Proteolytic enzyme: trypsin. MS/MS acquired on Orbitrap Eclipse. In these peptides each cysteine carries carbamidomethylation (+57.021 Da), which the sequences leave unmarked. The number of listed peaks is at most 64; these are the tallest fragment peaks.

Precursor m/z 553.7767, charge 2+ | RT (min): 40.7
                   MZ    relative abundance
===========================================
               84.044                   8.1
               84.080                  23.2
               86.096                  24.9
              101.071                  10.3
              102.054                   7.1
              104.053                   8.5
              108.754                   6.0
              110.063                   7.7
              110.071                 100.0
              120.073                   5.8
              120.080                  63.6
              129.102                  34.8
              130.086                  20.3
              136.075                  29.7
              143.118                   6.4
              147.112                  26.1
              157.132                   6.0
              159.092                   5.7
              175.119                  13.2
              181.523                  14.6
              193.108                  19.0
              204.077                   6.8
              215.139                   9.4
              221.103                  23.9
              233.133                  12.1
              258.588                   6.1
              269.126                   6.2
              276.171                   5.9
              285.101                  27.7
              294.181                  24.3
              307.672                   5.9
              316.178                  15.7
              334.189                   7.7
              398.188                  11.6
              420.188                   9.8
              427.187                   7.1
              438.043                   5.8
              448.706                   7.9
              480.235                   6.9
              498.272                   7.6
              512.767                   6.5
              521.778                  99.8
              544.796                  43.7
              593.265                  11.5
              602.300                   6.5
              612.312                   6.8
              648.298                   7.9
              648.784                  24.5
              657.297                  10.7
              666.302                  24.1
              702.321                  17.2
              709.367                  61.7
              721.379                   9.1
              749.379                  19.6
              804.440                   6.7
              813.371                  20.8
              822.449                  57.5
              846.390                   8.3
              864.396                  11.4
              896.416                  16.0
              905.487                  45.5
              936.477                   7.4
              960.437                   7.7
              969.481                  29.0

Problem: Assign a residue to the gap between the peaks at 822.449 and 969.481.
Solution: gap=147.032; residue=methionine (M) with oxidation; residue mass=147.035

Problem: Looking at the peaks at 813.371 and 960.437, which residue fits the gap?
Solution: The spacing of 147.066 matches phenylalanine (F), whose residue mass is 147.068.

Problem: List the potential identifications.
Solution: HM[Oxidation]LPNGFFK
Assignment confidence: 99%

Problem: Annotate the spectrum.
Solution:
y1: 147.112
y2: 294.181
y4: 498.272
y5: 612.312
y6: 709.367
y7: 822.449
y8: 969.481
b2: 285.101
b3: 398.188
b6: 666.302
b7: 813.371
b8: 960.437
y1-H2O: 129.102
y1-NH3: 130.086
y2-H2O: 276.171
y8-CH4SO: 905.487
b2-CH4SO: 221.103
b3-CH4SO: 334.189
b6-CH4SO: 602.300
b6-H2O: 648.298
p-CH4SO 2+: 521.778
int. PNG: 269.126
imm. K-NH3: 84.080
imm. L/I: 86.096
imm. M: 104.053
imm. H: 110.071
imm. F: 120.080

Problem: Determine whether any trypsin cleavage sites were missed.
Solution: None present.

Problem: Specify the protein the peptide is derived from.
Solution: Ribosomal protein RPL32 (RPL32, A0A125YTP4), residues 67 to 75.

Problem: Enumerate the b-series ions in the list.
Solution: b2, b3, b6, b7 and b8.